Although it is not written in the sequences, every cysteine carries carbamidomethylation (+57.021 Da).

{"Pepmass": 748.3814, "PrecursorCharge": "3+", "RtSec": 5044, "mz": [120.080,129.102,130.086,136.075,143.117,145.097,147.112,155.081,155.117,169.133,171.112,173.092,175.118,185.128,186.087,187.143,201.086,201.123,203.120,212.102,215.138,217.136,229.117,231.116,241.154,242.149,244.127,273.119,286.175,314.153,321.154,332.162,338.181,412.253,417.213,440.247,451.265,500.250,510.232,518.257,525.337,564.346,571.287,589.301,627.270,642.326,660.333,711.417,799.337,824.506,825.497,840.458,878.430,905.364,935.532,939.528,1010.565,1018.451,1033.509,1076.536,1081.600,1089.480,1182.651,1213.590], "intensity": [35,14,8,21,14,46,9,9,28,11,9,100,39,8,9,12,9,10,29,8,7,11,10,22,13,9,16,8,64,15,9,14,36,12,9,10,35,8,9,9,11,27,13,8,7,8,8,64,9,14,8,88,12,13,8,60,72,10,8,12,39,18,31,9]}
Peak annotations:
175.118  y1
338.181  y2
451.265  y3
564.346  y4
711.417  y5
840.458  y6
939.528  y7
1010.565  y8
1081.600  y9
1182.651  y10
173.092  b2
286.175  b3
417.213  b4
518.257  b5
589.301  b6
660.333  b7
321.154  y2-NH3
155.081  b2-H2O
500.250  b5-H2O
571.287  b6-H2O
642.326  b7-H2O
145.097  a2
143.117  internal AV-CO
171.112  internal AV
185.128  internal AL
186.087  internal GQ
201.086  internal AE
201.123  internal VE-CO
229.117  internal VE
242.149  internal AAV
244.127  internal TAA
273.119  internal SGQ
120.080  immonium F
136.075  immonium Y
Best candidate: TALMTAAESGQTAAVEFLLYR
Confidence in the match: firm, 99%
Other candidates: none found
Molecular formula: C99H159N25O32S | Mass error: -3.6 ppm | Explained intensity: 72% | Cleavages seen: 16 of 20 | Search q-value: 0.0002 | From protein: Serine/threonine-protein phosphatase 6 regulatory ankyrin repeat subunit C (Ankrd52, Q8BTI7) | Position in protein: 893-913 | Protein's organism: Mus musculus | Order not shown by the fragments: T1-A2, E8-Q11

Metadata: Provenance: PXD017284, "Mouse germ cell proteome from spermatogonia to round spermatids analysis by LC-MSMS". This one is from Mus musculus. Sample details: material: male germ cells; fraction: fraction 4. The sample was digested using trypsin. The spectra come from Q Exactive HF, and fragmentation was by HCD.